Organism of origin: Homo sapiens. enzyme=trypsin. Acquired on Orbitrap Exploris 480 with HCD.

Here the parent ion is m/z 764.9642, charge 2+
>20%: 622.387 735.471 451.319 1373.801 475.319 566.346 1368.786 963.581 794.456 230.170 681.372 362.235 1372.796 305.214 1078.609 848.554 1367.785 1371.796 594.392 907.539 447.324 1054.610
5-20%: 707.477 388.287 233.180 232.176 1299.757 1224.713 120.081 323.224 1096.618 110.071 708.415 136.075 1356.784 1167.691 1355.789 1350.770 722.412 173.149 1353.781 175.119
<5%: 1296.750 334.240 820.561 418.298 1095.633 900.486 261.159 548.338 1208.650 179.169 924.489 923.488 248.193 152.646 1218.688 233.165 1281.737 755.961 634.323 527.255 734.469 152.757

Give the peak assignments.
622.387 b3; 735.471 b4; 451.319 y1; 475.319 b2; 566.346 y2; 963.581 b6; 794.456 y4; 681.372 y3; 362.235 b1; 305.214 cleaved tag; 1078.609 b7; 848.554 b5; 594.392 a3; 907.539 y5; 447.324 a2; 1054.610 y6; 707.477 a4; 120.081 F immonium; 1167.691 y7; 334.240 a1; 820.561 a5; 261.159 int. LF; 548.338 y2-H2O; 233.165 int. LF-CO; 755.961 parent-H2O 2+

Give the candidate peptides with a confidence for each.
(+304.21)-GLFIIDDK(+304.21) - 99%